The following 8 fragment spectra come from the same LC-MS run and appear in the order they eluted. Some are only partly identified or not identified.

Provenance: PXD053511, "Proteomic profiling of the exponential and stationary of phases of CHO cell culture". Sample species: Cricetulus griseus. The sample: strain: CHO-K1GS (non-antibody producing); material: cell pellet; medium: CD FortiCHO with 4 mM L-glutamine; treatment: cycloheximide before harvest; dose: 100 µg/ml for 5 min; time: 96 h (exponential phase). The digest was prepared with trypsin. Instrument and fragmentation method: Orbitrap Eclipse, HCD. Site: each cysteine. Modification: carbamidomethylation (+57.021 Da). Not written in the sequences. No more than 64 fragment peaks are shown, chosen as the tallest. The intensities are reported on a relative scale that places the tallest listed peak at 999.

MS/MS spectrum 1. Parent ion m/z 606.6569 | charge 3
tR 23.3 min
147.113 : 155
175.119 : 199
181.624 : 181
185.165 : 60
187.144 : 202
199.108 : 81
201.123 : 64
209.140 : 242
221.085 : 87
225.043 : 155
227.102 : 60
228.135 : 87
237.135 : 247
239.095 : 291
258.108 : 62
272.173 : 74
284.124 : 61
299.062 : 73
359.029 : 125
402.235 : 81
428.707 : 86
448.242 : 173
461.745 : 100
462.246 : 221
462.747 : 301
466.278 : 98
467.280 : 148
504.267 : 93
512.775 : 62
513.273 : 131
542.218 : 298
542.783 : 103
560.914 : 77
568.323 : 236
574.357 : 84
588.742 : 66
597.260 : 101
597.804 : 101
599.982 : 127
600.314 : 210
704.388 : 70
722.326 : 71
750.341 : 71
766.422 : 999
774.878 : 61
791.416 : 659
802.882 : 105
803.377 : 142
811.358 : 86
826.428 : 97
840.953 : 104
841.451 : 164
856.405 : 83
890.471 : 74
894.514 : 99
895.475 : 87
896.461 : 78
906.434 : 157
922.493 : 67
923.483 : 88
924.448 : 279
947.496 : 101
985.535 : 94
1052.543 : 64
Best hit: HVSSSPESLKPTPAPGAR
Certainty: 90%
Other contenders: none close
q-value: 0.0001
Peaks accounted for: y(1) = 175.119, a(2) = 209.140, b(2) = 237.135, y(6) = 568.323, y(14)++ = 704.388, y(8) = 766.422, y(16)++ = 791.416, b(8) = 811.358, y(17)++ = 840.953, y(17)++ isotope = 841.451, y(9) = 894.514, b(9)-H2O = 906.434, b(9) = 924.448, b(10) = 1052.543

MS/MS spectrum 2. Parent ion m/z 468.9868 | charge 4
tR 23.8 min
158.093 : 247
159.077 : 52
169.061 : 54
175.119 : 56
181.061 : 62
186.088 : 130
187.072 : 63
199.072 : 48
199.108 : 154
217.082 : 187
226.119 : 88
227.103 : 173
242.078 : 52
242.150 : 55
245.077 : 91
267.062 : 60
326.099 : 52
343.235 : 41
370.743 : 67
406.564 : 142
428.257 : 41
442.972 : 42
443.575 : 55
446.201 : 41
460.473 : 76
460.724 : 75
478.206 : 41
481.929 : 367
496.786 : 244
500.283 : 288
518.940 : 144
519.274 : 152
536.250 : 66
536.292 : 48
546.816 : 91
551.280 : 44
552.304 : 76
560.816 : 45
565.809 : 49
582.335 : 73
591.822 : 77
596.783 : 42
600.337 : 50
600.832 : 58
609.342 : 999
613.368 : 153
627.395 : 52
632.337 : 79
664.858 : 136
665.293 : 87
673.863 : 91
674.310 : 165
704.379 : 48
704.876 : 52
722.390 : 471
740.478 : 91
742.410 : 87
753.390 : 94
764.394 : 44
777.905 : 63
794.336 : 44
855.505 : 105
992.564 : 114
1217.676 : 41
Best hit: NADEPEPQHDLQRPVK
Certainty: 99%
Other contenders: none close
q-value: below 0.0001
Peaks accounted for: a(2) = 158.093, int AD-CO = 159.077, b(2)-NH3 = 169.061, b(2) = 186.088, int AD = 187.072, int EP-CO = 199.108, int DE-CO = 217.082, int PQ = 226.119, int EP = 227.103, int LQ = 242.150, int DE = 245.077, y(3) = 343.235, y(6)++ = 370.743, y(10)+++ = 406.564, y(7)++ = 428.257, int PQHD = 478.206, y(12)+++ = 481.929, y(8)++ = 496.786, y(9)-NH3++ = 552.304, y(9)++ = 560.816, y(10)-H2O++ = 600.337, y(10)-NH3++ = 600.832, y(10)++ = 609.342, y(5) = 627.395, y(11)-H2O++ = 664.858, y(11)++ = 673.863, y(12)++ = 722.390, y(6) = 740.478, y(13)-H2O++ = 777.905, y(7) = 855.505, y(8) = 992.564, y(10) = 1217.676

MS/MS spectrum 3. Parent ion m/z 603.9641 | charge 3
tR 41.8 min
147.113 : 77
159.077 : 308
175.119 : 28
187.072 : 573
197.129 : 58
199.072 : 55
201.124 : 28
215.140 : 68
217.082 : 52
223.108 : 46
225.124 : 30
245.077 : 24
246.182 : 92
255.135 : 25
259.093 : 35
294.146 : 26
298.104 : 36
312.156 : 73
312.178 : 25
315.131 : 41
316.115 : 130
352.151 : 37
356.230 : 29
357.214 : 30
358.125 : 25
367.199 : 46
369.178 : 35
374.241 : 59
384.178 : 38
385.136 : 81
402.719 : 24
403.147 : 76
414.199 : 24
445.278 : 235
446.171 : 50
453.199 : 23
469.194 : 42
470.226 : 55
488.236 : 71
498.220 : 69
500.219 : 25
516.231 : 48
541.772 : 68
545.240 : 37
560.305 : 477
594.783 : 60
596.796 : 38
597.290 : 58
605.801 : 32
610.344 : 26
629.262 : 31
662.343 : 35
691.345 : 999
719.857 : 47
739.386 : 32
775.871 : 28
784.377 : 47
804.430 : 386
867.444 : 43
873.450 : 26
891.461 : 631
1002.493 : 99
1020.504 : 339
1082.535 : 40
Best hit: ELEDLQSQQENALHR
Certainty: 90%
Other contenders: none close
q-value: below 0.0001
Peaks accounted for: y(1) = 175.119, a(2) = 215.140, b(2)-H2O = 225.124, y(2) = 312.178, b(4)-H2O = 469.194, y(9)++ = 541.772, y(10)-H2O++ = 596.796, y(10)-NH3++ = 597.290, y(10)++ = 605.801, y(5) = 610.344, y(11)++ = 662.343, y(12)++ = 719.857, y(6) = 739.386, y(13)-NH3++ = 775.871, y(13)++ = 784.377, y(7) = 867.444, y(9) = 1082.535
Likely co-fragmented peptide: GEESLMDAQVK, 2+, precursor 603.79. Ions: y(1) = 147.113, b(2) = 187.072, y(2) = 246.182, b(3) = 316.115, y(3) = 374.241, b(4) = 403.147, y(4) = 445.278, b(5) = 516.231, y(5) = 560.305, y(6) = 691.345, y(7) = 804.430, y(8) = 891.461, y(9) = 1020.504

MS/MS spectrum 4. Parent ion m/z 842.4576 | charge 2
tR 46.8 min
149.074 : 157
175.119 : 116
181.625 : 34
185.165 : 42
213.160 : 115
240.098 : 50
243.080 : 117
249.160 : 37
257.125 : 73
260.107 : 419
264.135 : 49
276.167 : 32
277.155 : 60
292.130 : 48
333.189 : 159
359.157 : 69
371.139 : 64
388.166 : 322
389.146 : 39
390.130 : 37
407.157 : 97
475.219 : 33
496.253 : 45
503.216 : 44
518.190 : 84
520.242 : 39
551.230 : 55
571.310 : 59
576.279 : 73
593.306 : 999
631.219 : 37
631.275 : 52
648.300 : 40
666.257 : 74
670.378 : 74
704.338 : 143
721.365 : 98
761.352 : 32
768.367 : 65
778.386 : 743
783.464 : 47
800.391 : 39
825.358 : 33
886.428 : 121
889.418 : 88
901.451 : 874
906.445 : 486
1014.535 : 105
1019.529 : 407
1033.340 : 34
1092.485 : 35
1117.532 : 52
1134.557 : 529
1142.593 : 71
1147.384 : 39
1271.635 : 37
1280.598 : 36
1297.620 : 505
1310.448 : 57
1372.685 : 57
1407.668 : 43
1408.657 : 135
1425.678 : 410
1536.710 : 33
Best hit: VLVTEQIPASSGQAQR
Certainty: 90%
Other contenders: none close
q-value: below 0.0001
Peaks accounted for: y(1) = 175.119, a(2) = 185.165, b(2) = 213.160, b(6) = 670.378, b(7) = 783.464, y(9) = 901.451, y(10) = 1014.535, y(11) = 1142.593, y(12) = 1271.635, y(13) = 1372.685
Likely co-fragmented peptide: MQQYDLQGQPYGTR, 2+, precursor 842.89. Ions: b(2) = 260.107, y(2) = 276.167, y(3) = 333.189, b(3) = 388.166, y(4) = 496.253, b(4) = 551.230, y(5) = 593.306, b(5) = 666.257, y(6) = 721.365, y(7) = 778.386, y(8) = 906.445, y(9) = 1019.529, b(9) = 1092.485, y(10) = 1134.557, y(11) = 1297.620, y(12) = 1425.678

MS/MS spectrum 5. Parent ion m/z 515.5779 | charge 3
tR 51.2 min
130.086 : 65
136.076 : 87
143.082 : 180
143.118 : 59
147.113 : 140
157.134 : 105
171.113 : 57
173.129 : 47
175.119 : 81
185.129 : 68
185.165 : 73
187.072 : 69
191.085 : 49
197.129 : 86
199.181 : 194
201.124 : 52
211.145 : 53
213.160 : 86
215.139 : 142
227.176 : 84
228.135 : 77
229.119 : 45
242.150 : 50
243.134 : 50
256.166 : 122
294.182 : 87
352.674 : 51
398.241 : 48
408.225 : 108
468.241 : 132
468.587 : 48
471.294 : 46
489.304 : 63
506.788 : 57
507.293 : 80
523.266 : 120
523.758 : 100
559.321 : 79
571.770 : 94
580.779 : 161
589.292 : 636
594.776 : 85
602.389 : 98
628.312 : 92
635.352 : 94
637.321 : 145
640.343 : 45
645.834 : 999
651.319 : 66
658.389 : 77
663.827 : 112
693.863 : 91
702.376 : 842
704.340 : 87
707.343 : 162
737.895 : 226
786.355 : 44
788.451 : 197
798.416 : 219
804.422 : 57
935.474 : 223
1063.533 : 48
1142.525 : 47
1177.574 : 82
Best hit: MSALEQVDHWSNK
Certainty: 90%
Other contenders: none close
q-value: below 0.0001
Peaks accounted for: y(1)-NH3 = 130.086, y(1) = 147.113, a(2) = 191.085, y(9)++ = 571.770, y(10)++ = 628.312, y(11)++ = 663.827, y(12)++ = 707.343, y(6) = 786.355, y(9) = 1142.525
Likely co-fragmented peptide: AALLNQHYQVNFK, 3+, precursor 515.95. Ions: b(2) = 143.082, b(3) = 256.166, y(2) = 294.182, y(3) = 408.225, y(4) = 507.293, y(5) = 635.352, y(6) = 798.416, y(7) = 935.474, y(8) = 1063.533, y(9) = 1177.574

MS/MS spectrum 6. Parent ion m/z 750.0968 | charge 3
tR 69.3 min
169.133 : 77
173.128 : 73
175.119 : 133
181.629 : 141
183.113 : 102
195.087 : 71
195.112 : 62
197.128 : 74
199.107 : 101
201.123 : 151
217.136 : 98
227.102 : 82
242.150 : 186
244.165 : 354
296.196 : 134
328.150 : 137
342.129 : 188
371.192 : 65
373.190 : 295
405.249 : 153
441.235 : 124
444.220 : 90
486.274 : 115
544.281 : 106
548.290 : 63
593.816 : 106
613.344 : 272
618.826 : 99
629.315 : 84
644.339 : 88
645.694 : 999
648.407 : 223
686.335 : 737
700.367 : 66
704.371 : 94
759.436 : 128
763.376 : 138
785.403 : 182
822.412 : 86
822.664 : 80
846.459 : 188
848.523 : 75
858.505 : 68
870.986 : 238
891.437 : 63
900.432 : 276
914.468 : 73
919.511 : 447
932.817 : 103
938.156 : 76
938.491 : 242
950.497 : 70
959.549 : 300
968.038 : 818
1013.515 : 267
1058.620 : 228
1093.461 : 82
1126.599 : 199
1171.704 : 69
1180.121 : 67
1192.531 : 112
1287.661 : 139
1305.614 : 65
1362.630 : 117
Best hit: VTIPPPSSVAISNHVTPPPIPK
Certainty: 90%
Other contenders: none close
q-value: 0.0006
Peaks accounted for: a(2) = 173.128, b(2)-H2O = 183.113, b(2) = 201.123, y(2) = 244.165, b(3)-H2O = 296.196, int PSSV = 371.192, int IPPP = 405.249, y(19)+++ = 645.694, y(6) = 648.407, y(8) = 848.523, y(17)++ = 870.986, y(18)++ = 919.511, y(19)++ = 968.038
Likely co-fragmented peptide: HGIVEDWDLMER, 2+, precursor 750.35. Ions: y(1) = 175.119, b(2) = 195.087, y(8) = 1093.461, y(9) = 1192.531, y(10) = 1305.614, y(11) = 1362.630

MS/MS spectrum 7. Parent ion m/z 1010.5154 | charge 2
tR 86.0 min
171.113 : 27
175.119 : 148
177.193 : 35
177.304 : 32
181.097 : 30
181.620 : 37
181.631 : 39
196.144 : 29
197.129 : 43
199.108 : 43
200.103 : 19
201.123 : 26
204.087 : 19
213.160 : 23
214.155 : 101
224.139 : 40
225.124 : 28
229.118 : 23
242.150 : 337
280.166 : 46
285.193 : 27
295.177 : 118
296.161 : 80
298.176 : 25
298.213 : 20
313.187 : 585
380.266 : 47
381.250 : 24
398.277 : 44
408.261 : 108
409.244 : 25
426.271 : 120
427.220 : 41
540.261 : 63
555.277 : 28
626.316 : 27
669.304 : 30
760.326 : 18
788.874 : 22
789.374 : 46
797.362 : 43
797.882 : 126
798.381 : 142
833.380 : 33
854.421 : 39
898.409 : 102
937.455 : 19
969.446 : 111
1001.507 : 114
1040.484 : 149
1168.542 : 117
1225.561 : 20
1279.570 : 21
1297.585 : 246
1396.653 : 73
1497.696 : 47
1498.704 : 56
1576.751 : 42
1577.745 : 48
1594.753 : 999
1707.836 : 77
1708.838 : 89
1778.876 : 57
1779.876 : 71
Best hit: QLALPTVEQAATQESMFR
Certainty: 99%
Other contenders: none close
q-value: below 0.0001
Peaks accounted for: int PT-CO = 171.113, y(1) = 175.119, int PT-H2O = 181.097, int PT = 199.108, int QA = 200.103, int TV = 201.123, a(2) = 214.155, b(2)-H2O = 224.139, b(2)-NH3 = 225.124, int VE = 229.118, b(2) = 242.150, int PTV-H2O = 280.166, a(3) = 285.193, b(3)-H2O = 295.177, b(3)-NH3 = 296.161, int PTV = 298.176, int LAL = 298.213, b(3) = 313.187, a(4) = 398.277, b(4)-H2O = 408.261, b(4)-NH3 = 409.244, b(4) = 426.271, int PTVE = 427.220, y(4) = 540.261, int PTVEQ = 555.277, int PTVEQA = 626.316, y(5) = 669.304, y(14)-H2O++ = 788.874, y(14)-NH3++ = 789.374, y(6) = 797.362, y(14)++ = 797.882, y(14)++ isotope = 798.381, y(15)++ = 854.421, y(7) = 898.409, y(8) = 969.446, prec-H2O++ = 1001.507, y(9) = 1040.484, y(10) = 1168.542, y(11)-H2O = 1279.570, y(11) = 1297.585, y(12) = 1396.653, y(13) = 1497.696, y(13) isotope = 1498.704, y(14)-H2O = 1576.751, y(14)-H2O isotope = 1577.745, y(14) = 1594.753, y(15) = 1707.836, y(15) isotope = 1708.838, y(16) = 1778.876, y(16) isotope = 1779.876

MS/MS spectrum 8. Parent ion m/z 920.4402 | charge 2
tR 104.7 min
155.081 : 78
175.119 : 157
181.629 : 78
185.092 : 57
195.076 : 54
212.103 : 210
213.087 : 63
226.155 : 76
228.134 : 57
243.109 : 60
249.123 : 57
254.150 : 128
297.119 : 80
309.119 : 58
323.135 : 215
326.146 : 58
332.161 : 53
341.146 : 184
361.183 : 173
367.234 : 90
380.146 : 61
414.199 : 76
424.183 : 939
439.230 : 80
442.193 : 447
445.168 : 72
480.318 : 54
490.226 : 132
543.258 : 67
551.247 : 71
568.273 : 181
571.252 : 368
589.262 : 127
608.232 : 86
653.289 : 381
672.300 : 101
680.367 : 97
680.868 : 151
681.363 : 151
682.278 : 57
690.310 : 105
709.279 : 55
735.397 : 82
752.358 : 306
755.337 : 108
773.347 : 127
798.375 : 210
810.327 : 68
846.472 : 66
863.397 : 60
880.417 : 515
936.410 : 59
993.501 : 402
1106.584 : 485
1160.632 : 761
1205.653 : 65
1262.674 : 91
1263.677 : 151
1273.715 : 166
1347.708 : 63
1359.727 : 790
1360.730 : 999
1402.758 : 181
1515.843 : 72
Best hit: LMPEECFSPLDLFNK
Certainty: 60%
Other contenders: PKPSTTATSRCGFCNR (confidence 10%)
More than one peptide fits the precursor and some of the fragments.
Peaks accounted for under the best match: y(13)++ = 798.375, y(7) = 846.472
Likely co-fragmented peptide: NPNLEIPNTLQELFAK, 2+, precursor 921.00. Ions: b(2) = 212.103, b(3) = 326.146, b(4) = 439.230, b(5) = 568.273, b(9) = 993.501, b(10) = 1106.584, y(10) = 1160.632, y(11) = 1273.715, y(12) = 1402.758, y(13) = 1515.843